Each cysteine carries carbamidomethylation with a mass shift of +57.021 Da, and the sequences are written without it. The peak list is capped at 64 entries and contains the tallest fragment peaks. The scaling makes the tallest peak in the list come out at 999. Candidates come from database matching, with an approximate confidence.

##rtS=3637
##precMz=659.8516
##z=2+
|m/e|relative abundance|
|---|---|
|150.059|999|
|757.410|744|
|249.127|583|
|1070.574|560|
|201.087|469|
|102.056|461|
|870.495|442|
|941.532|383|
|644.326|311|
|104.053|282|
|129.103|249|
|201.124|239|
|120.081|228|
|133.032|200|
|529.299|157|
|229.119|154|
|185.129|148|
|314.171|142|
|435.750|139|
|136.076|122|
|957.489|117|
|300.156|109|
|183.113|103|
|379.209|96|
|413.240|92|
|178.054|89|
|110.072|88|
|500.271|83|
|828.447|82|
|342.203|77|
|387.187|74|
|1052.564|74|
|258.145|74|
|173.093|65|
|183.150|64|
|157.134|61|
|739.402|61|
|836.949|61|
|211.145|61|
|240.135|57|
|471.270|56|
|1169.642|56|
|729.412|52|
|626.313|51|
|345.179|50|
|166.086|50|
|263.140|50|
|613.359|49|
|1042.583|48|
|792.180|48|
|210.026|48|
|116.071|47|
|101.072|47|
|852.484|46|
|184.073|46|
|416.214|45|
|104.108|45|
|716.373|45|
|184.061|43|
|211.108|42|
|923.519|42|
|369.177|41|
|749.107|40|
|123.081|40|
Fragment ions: Imm-E (102.056); Imm-M (104.053); y1 (150.059); internal-AL-CO (157.134); internal-AE-CO (173.093); internal-AL (185.129); internal-AE (201.087); internal-LD-CO (201.124); internal-LD (229.119); b2-H2O (240.135); y2 (249.127); b2 (258.145); internal-ALD (300.156); internal-LAE (314.171); internal-LDI (342.203); b3 (345.179); b7^2 (379.209); internal-SALD (387.187); internal-ALDI (413.240); b4 (416.214); b8^2 (435.750); b9^2 (471.270); b5 (529.299); b6-H2O (626.313); b6 (644.326); a7 (729.412); b7-H2O (739.402); b7 (757.410); b8-H2O (852.484); b8 (870.495); b9-H2O (923.519); b9 (941.532); a10 (1042.583); b10-H2O (1052.564); b10 (1070.574); b11 (1169.642)
Top candidate: KESALDILAEVM [0.99]
Molecular formula: C57H99N13O20S | Theoretical neutral mass: 1317.6850 Da | Bond coverage: 10 of 11 | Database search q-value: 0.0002 | Measured neutral mass: 1317.689 Da | Residues whose order the peaks leave open: K1-E2

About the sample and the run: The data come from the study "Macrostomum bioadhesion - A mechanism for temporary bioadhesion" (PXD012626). The sample analysed here came from Macrostomum lignano. Cleaved with Lys-N. MS/MS on Q Exactive, fragmentation by HCD.